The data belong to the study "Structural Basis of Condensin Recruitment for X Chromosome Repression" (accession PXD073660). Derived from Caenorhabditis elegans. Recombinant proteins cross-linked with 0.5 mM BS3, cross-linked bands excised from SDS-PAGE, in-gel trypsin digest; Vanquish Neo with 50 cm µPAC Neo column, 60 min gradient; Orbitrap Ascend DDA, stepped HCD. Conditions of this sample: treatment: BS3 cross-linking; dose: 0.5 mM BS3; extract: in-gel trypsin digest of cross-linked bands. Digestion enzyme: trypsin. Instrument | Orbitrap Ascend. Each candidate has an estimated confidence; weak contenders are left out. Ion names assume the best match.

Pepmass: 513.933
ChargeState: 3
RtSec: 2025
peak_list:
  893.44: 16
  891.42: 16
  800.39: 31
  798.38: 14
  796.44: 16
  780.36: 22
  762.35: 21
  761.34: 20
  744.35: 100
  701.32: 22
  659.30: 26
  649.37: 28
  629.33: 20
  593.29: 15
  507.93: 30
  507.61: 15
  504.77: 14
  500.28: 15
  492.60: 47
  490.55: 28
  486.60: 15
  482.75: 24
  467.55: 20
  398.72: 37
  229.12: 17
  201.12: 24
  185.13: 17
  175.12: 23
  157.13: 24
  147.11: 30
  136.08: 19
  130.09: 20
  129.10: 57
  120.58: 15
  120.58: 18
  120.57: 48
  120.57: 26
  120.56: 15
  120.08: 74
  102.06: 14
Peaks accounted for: a1 (102.06), immonium F (120.08), y1-H2O (129.10), y1-NH3 (130.09), y1 (147.11), y6++ (398.72), precursor-CH4SO+++ (492.60), b4 (500.28), precursor-H2O+++ (507.93), b5 (629.33), y5 (649.37), b6 (744.35), y6 (796.44), b7 (891.42)
Putative IDs:
- ERITEDFNM[+15.9949]LKK, 0.90
Mods: oxidation on M9; Theoretical neutral mass: 1538.7763 Da; Intensity explained: 48%; Cleavages seen: 5 of 11; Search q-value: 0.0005; Measured neutral mass: 1538.777 Da; Stretches of unproven order: E1-T4, N8-K11